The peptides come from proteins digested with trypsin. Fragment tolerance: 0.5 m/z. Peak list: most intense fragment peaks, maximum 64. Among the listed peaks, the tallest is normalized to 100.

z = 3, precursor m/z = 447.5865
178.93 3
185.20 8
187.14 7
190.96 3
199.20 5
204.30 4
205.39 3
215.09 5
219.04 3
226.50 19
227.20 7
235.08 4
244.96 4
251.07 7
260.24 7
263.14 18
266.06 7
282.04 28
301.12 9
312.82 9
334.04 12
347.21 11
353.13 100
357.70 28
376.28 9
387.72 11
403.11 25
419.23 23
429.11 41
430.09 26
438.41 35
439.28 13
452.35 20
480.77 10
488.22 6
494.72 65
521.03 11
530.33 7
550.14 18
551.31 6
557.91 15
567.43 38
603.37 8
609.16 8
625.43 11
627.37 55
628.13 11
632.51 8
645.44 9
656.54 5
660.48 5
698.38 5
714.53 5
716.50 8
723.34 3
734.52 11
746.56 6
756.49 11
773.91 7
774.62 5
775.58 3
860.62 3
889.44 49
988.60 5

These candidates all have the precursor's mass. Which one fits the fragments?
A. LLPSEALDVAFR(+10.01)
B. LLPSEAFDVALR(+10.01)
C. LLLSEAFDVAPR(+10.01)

C

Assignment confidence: secure, 99%
Ion assignments:
- y1, 185.20
- a2, 199.20
- b2, 227.20
- y2, 282.04
- y3, 353.13
- y6^2+, 357.70
- b7^2+, 387.72
- y4, 452.35
- b9^2+, 494.72
- b10^2+, 530.33
- y10^2+, 557.91
- y5, 567.43
- b6, 627.37
- y6, 714.53
- b7-H2O, 756.49
- b7, 774.62
- b7 isotope, 775.58
- b8, 889.44
- b9, 988.60